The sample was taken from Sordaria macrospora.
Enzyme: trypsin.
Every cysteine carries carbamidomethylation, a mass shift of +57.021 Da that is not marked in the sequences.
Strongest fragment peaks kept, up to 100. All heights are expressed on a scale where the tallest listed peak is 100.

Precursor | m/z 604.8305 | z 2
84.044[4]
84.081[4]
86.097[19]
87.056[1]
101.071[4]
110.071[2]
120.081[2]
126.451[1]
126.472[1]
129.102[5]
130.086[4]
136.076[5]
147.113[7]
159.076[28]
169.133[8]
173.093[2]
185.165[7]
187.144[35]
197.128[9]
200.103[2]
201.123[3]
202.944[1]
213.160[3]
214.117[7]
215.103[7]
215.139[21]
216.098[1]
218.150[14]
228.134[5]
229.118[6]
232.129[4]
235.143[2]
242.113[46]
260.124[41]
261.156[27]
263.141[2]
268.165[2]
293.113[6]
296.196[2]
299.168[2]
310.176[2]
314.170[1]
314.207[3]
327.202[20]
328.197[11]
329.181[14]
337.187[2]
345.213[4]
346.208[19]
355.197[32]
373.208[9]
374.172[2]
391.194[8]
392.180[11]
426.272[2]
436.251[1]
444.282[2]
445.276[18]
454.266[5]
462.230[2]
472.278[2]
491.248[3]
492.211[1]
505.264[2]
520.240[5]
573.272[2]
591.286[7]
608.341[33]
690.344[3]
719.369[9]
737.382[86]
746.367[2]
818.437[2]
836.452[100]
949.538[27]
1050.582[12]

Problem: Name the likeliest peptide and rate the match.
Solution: SATLVEYVQAK
Confidence in the match: 0.99

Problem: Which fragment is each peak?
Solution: 84.044 -> immonium E-18, 84.081 -> immonium K-17, 86.097 -> immonium L/I, 101.071 -> immonium Q, 129.102 -> y(1)-18, 130.086 -> y(1)-17, 136.076 -> immonium Y, 147.113 -> y(1), 159.076 -> b(2), 173.093 -> int AT, 185.165 -> int LV-28, 187.144 -> int TL-28, 197.128 -> int TL-18, 200.103 -> int QA, 201.123 -> y(2)-17, 213.160 -> int LV, 215.139 -> int TL, 218.150 -> y(2), 228.134 -> int VQ, 229.118 -> int VE, 232.129 -> a(3), 235.143 -> int YV-28, 242.113 -> b(3)-18, 260.124 -> b(3), 263.141 -> int YV, 293.113 -> int EY, 296.196 -> int TLV-18, 314.207 -> int TLV, 328.197 -> y(3)-18, 329.181 -> y(3)-17, 345.213 -> a(4), 346.208 -> y(3), 355.197 -> b(4)-18, 373.208 -> b(4), 374.172 -> int VEY-18, 391.194 -> int YVQ, 392.180 -> int VEY, 444.282 -> a(5), 445.276 -> y(4), 454.266 -> b(5)-18, 472.278 -> b(5), 491.248 -> int VEYV, 505.264 -> int LVEY, 520.240 -> int EYVQ, 608.341 -> y(5), 719.369 -> y(6)-18, 737.382 -> y(6), 746.367 -> b(7)-18, 818.437 -> y(7)-18, 836.452 -> y(7), 949.538 -> y(8), 1050.582 -> y(9)

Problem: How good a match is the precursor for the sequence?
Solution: The calculated m/z equals 604.8297; accordingly, the error equals +1.3 ppm.

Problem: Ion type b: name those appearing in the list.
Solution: b2, b3, b4 and b5.

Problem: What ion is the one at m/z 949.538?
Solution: You are looking at y(8) at m/z 949.538, which corresponds to the last 8 residues (LVEYVQAK), charge 1+.